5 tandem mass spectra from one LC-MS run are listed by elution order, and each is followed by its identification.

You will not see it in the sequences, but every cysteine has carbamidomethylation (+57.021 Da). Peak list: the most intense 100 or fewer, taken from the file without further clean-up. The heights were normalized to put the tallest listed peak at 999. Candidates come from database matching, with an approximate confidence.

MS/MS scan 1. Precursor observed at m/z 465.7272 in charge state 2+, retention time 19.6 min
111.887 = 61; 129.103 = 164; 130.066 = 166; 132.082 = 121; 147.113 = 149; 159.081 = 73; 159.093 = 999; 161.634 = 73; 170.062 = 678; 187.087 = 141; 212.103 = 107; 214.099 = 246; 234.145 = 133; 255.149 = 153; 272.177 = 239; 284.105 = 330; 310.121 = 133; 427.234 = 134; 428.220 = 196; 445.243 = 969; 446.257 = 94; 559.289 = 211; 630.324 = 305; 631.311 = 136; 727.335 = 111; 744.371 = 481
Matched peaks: y1-H2O 129.103, y1 147.113, W immonium 159.093, internal NP 212.103, y2 234.145, b2-NH3 284.105, y4-H2O 427.234, y4-NH3 428.220, y4 445.243, y5 559.289, y6 630.324, y7-NH3 727.335, y7 744.371
Possible peptides:
* WNANPNSK - 99%
Error: +4.6 ppm
Bond coverage: 6 of 7
Measured neutral mass: 929.440 Da

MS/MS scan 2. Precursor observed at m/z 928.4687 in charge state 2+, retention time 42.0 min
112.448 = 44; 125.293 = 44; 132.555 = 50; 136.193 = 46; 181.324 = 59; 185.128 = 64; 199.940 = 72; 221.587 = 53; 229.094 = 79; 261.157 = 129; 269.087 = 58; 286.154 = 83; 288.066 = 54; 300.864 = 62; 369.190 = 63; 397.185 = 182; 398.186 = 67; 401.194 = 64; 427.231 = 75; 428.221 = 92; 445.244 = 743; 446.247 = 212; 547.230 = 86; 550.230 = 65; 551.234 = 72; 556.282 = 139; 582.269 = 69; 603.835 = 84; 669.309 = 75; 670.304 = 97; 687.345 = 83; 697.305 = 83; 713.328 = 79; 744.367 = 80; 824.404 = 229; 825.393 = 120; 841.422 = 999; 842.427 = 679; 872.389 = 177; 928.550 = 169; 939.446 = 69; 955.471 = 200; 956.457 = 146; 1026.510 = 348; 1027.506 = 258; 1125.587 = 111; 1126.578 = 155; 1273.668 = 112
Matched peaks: b2 185.128, internal NN 229.094, y2 261.157, internal PGNQ 397.185, internal PGNQ isotope 398.186, y4-H2O 427.231, y4-NH3 428.221, y4 445.244, y4 isotope 446.247, y5-NH3 556.282, y6 687.345, b7-H2O 713.328, y7 744.367, y8-NH3 824.404, y8 841.422, y8 isotope 842.427, y9 955.471, y10 1026.510, y10 isotope 1027.506, y11 1125.587
Possible peptides:
* IAGNNNFVANPGNQPSNK - 99%
Error: +13.8 ppm
Bond coverage: 9 of 17
Measured neutral mass: 1854.923 Da

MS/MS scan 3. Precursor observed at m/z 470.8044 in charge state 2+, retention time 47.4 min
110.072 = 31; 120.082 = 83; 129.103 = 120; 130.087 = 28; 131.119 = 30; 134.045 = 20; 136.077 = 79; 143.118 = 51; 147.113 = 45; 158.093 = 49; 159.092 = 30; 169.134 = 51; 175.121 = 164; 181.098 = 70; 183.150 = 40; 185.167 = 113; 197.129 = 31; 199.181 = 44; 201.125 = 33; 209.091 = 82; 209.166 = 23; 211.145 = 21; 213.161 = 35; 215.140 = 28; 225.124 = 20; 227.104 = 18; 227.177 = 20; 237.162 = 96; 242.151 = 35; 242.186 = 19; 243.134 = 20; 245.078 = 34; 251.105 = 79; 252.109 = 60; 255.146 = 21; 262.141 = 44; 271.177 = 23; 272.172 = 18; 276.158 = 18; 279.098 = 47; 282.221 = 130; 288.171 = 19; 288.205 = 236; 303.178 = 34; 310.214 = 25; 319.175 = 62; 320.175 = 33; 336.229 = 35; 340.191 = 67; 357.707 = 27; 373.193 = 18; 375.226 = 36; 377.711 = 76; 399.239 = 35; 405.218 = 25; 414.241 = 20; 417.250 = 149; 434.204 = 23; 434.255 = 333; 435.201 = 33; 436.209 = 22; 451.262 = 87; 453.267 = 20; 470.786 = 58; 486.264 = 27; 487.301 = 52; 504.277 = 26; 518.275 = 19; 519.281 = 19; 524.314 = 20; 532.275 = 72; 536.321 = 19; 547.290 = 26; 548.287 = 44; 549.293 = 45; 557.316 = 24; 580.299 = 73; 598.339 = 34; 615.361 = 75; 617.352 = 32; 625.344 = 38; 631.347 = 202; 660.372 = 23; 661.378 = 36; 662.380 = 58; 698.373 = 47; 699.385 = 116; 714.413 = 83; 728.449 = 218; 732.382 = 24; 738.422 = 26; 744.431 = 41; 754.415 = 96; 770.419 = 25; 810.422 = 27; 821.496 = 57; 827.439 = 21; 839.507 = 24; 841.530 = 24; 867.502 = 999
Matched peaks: y1-NH3 158.093, y1 175.121, a2 185.167, b2 213.161, y2-NH3 271.177, y2 288.205, y3-NH3 399.239, y4 487.301, y5-NH3 598.339, y5 615.361, y6 728.449, y7 841.530
Possible peptides:
* VILQAQIR - 99%
Error: +8.2 ppm
Bond coverage: 6 of 7
Measured neutral mass: 939.594 Da

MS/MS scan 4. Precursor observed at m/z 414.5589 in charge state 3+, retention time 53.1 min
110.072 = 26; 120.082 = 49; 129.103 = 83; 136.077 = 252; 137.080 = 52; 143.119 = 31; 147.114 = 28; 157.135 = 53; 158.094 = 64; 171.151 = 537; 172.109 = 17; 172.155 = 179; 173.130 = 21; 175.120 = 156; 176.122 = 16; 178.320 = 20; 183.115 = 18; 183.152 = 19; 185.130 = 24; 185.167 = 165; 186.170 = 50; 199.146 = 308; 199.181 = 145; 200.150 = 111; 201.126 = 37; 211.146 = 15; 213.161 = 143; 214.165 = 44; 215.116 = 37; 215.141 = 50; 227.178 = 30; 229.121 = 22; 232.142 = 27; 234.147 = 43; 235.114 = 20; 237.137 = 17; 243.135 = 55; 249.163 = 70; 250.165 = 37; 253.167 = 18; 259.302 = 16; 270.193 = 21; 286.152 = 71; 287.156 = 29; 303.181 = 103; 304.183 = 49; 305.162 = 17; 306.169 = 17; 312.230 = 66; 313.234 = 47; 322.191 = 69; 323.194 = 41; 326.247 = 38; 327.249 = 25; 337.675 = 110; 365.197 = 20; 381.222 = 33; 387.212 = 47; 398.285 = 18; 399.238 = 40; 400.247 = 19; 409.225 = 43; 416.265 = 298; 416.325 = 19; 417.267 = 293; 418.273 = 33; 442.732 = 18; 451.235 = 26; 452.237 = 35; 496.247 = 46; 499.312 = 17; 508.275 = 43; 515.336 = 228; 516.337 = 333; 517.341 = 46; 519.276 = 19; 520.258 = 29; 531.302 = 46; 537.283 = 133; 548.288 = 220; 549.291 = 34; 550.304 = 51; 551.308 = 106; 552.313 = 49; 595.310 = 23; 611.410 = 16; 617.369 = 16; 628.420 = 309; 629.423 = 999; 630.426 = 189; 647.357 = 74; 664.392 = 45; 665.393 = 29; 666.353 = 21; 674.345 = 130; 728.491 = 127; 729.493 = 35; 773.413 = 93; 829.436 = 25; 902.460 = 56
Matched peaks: F immonium 120.082, y1-H2O 129.103, Y immonium 136.077, Y immonium isotope 137.080, y1 147.114, y2 234.147, b2-NH3 253.167, b2 270.193, y4 496.247, b4 548.288, b4 isotope 549.291, y5 595.310, b5 647.357
Possible peptides:
* LRYDVVDFSK - 90%
Error: +7.8 ppm
Bond coverage: 6 of 9
Measured neutral mass: 1240.655 Da
Likely co-fragmented peptide: VVLVLAGR, charge 2, m/z 413.78; its peaks: y1 175.120, b2 199.146, y2 232.142, y3 303.181, b3 312.230, y4 416.265, y5 515.336, y6 628.420

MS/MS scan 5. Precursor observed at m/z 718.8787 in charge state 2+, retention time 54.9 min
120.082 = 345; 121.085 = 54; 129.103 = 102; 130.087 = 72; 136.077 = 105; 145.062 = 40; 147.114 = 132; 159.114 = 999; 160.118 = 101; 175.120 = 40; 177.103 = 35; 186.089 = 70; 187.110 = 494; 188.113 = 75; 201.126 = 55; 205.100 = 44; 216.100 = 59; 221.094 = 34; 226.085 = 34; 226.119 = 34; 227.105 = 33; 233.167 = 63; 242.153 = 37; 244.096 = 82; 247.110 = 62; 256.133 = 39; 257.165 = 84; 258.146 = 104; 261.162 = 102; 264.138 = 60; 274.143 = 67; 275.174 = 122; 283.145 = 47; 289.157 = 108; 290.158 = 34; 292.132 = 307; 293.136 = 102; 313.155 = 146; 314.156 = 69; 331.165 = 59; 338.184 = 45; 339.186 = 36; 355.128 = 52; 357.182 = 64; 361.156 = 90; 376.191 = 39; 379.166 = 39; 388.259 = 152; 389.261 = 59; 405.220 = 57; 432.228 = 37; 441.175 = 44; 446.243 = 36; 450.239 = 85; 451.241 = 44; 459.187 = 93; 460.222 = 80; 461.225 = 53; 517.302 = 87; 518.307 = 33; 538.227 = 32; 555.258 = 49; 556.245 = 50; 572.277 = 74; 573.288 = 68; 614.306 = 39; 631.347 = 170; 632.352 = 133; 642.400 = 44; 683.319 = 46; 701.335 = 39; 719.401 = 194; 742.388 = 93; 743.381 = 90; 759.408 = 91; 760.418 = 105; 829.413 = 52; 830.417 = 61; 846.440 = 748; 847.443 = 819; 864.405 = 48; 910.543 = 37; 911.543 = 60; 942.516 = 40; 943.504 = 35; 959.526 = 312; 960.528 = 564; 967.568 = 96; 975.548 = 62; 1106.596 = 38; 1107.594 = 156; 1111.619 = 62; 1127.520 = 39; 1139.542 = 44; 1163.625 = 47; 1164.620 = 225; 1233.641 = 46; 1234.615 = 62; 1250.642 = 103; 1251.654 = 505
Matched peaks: F immonium 120.082, F immonium isotope 121.085, y1-H2O 129.103, y1-NH3 130.087, internal SG 145.062, y1 147.114, a2 159.114, a2 isotope 160.118, internal GF-CO 177.103, b2 187.110, b2 isotope 188.113, internal LS 201.126, internal GF 205.100, internal SQ 216.100, internal NE-H2O 226.085, internal FL-CO 233.167, internal LQ 242.153, internal NE 244.096, b3-H2O 256.133, y2-H2O 257.165, y2-NH3 258.146, internal FL 261.162, b3 274.143, y2 275.174, internal SGF 292.132, internal SGF isotope 293.136, b4-H2O 313.155, b4-H2O isotope 314.156, b4 331.165, internal NEL 357.182, y3 388.259, y3 isotope 389.261, internal SGFL 405.220, internal SQNE 459.187, b5-H2O 460.222, y4 517.302, y4 isotope 518.307, y5 631.347, y5 isotope 632.352, y6-NH3 742.388, y6 759.408, y7-NH3 829.413, y7 846.440, y8 959.526, y9 1106.596, y10 1163.625, y11 1250.642
Possible peptides:
* SVSGFLSQNELQK - 99%
Error: +8.4 ppm
Bond coverage: 11 of 12
Measured neutral mass: 1435.743 Da

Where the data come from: The enzyme used for digestion was trypsin. The fragmentation method was HCD, and the measurements were made on Orbitrap Fusion Lumos.